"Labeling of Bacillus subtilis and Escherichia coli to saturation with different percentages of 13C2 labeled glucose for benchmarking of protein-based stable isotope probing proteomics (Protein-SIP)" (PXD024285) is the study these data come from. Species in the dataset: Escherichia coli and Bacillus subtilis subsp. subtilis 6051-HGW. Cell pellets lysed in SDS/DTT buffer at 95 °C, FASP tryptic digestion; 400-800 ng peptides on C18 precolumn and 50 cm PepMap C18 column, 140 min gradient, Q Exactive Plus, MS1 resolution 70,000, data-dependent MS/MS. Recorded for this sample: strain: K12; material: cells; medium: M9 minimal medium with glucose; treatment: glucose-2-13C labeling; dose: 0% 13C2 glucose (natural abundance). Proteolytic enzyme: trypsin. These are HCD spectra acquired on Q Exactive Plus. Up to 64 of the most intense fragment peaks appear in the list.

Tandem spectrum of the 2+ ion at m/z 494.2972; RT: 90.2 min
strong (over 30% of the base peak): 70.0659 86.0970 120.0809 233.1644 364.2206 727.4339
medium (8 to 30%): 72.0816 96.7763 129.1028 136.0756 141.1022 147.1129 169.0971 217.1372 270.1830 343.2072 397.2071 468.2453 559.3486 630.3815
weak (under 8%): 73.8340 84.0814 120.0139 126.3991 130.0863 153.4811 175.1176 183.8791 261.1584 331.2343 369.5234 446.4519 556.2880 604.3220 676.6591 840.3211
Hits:
#1 FLPAIDAIK, probability 99%
Molecular formula: C48H78N10O12
Calculated monoisotopic mass: 986.5801 Da
Mass error: -0.2 ppm
Matched intensity: 81%
Bond coverage: 5 of 8
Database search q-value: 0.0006
Organism: Escherichia coli
Measured neutral mass: 986.580 Da
Residues whose order the peaks leave open: F1-L2, I5-D6, A7-I8
Ion assignments:
* 70.0659 = immonium P
* 84.0814 = immonium K-NH3
* 86.0970 = immonium L/I
* 120.0809 = immonium F
* 129.1028 = y1-H2O
* 130.0863 = y1-NH3
* 141.1022 = internal PA-CO
* 147.1129 = y1
* 169.0971 = internal PA
* 233.1644 = a2
* 261.1584 = b2
* 331.2343 = y3
* 364.2206 = y7²⁺
* 397.2071 = internal PAID
* 468.2453 = internal PAIDA
* 559.3486 = y5
* 630.3815 = y6
* 727.4339 = y7